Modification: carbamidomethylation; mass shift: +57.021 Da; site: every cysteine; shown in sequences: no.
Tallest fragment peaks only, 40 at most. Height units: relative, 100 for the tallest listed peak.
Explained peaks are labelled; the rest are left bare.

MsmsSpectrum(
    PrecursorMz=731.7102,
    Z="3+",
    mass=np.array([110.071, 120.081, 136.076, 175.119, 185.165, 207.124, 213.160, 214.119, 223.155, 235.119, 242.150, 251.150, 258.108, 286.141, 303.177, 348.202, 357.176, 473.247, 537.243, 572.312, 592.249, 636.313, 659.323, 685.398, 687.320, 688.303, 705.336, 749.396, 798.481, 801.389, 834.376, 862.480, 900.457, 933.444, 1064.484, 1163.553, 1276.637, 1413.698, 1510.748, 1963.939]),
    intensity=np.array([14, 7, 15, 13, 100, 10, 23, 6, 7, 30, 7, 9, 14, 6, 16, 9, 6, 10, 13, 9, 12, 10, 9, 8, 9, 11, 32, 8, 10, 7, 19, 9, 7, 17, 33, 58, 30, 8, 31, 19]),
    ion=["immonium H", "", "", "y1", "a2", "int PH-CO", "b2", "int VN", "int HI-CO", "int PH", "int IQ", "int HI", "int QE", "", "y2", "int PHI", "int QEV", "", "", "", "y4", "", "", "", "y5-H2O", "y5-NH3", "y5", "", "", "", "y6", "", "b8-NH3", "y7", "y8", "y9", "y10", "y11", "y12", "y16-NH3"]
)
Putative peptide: VIQEVNPHIVMVELCEQR (99%)
Modifications: only the fixed ones
Error: +0.3 ppm
Intensity explained: 82%
Backbone bonds with an ion: 12 of 17
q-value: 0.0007
Neutral mass: 2192.109 Da

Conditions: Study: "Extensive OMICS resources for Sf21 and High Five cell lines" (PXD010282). Species listed for the study: Spodoptera frugiperda and Trichoplusia ni. Sample details: strain: Sf21; material: cells; extract: tryptic peptides, high pH reversed-phase prefractionated; method: MaxQuant Andromeda peak list, HCD FTMS. Proteins were cut into peptides with trypsin. Where isotope peaks gave a fragment's charge, it was converted to its singly charged m/z.